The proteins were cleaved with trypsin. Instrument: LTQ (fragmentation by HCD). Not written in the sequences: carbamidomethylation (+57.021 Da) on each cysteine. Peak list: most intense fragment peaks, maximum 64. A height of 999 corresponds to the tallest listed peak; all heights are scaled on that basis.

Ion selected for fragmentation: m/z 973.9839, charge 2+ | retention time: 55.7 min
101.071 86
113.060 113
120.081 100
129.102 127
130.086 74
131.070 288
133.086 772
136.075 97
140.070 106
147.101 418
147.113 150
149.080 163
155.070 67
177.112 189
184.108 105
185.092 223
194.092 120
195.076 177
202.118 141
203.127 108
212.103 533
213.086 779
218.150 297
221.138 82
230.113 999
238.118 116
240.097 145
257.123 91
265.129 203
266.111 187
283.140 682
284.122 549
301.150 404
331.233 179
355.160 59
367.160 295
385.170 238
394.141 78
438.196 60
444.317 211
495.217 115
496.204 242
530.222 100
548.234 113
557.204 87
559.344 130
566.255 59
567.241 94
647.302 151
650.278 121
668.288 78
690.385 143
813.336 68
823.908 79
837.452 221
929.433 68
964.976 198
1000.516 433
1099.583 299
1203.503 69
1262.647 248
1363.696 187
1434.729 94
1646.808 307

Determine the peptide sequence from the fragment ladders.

Charge 2+ and m/z 973.9839 put the neutral mass of the precursor at 1945.953 Da.

y fragments, read from the C-terminus, starting with one water and one proton (19.018):
y1 147.113: +128.095 = K
y2 218.150: +71.037 = A
y3 331.233: +113.083 = L/I
y4 444.317: +113.084 = L/I
y5 559.344: +115.027 = D
y6 690.385: +131.041 = M
y7 837.452: +147.067 = F
y8 1000.516: +163.064 = Y
y9 1099.583: +99.067 = V
y10 1262.647: +163.064 = Y
y11 1363.696: +101.049 = T
y12 1434.729: +71.033 = A
y14 1646.808: +212.079 = a mass that would fit D + P
From the final y ion to the full peptide (MH+): 300.15 = unidentified residues

The b-ion series, read from the N-terminus, with a start of 1.007 (one proton):
b2 230.113: +229.106 = a mass that would fit Q + T
b3 301.150: +71.037 = A

The steps fix <gap 229.106>A<gap 212.079>ATYVYFMDLLAK, where a mass stands for residues that they leave open. Each L may be isoleucine.

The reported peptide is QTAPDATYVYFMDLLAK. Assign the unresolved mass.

229.106: QT, 229.106 by calculation
212.079: PD, 212.080 by calculation
The peptide's calculated mass is 1945.950 Da.

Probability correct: 0.99
Peak labels:
- b2, 230.113
- b2-NH3, 213.086
- b3-H2O, 283.140
- b3-NH3, 284.122
- b2-H2O, 212.103
- y8, 1000.516
- b3, 301.150
- y14, 1646.808
- y9, 1099.583
- y2, 218.150
- y10, 1262.647
- b5-NH3, 496.204
- int(TAPD), 385.170
- y7, 837.452
- y4, 444.317
- p-H2O++, 964.976
- y11, 1363.696
- y3, 331.233
- int(PDATYV), 647.302
- y1, 147.113
- y6, 690.385
- a2, 202.118
- y5, 559.344
- y1-H2O, 129.102
- b5-H2O, 495.217
- int(PDATY), 548.234
- imm. F, 120.081
- imm. Y, 136.075
- y12, 1434.729
- b6-NH3, 567.241
- int(YFMD), 557.204
- a1, 101.071
- y14++, 823.908
- b7-NH3, 668.288
- int(FMD), 394.141
- y1-NH3, 130.086
- b9-H2O, 929.433
- int(APDA), 355.160
- b6-H2O, 566.255